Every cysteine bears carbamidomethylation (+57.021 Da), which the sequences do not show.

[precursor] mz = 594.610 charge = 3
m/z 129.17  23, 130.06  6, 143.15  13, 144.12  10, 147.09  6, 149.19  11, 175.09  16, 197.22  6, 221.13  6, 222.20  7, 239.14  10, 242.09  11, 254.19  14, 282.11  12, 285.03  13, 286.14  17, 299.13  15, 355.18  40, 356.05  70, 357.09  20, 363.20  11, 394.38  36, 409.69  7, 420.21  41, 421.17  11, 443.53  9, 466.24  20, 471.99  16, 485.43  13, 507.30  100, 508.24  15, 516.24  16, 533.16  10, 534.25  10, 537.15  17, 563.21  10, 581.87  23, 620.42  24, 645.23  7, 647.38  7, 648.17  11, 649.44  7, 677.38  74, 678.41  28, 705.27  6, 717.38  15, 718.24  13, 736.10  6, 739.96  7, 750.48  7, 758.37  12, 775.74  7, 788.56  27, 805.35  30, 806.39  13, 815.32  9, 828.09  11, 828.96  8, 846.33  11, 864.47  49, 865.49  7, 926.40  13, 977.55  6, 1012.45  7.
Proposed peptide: SDKSDDSEIQGISGSTR, high
Formula: C69H116N22O33; Theoretical neutral mass: 1780.8075 Da; Intensity explained: 50%; Cleavages seen: 10 of 16; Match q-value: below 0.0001; Protein: Ribonuclease E (rne, A0R152); Protein positions: 330-346; Observed mass: 1780.808 Da; Stretches of unproven order: S1-D5, S7-E8, S15-T16
Peak assignments: 175.09 is y1, 254.19 is y5++, 363.20 is y3, 394.38 is y8-H2O++, 420.21 is y4, 421.17 is y4 isotope, 507.30 is y5, 508.24 is y5 isotope, 516.24 is b5-NH3, 533.16 is b5, 581.87 is b11++, 620.42 is y6, 648.17 is b6, 677.38 is y7, 678.41 is y7 isotope, 717.38 is b7-H2O or y14-H2O++, 805.35 is y8, 806.39 is y8 isotope, 846.33 is b8-H2O, 864.47 is b8, 865.49 is b8 isotope, 977.55 is b9

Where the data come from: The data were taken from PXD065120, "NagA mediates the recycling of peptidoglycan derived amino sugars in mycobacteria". Organism: Mycolicibacterium smegmatis. Sample details: material: whole cells; medium: Middlebrook 7H9; time: mid-exponential phase (OD600 0.8); genotype: wild type. Digested with trypsin. Mass spectrometer: Orbitrap Fusion. Fragments were measured at unit resolution, so match them within 0.5 m/z.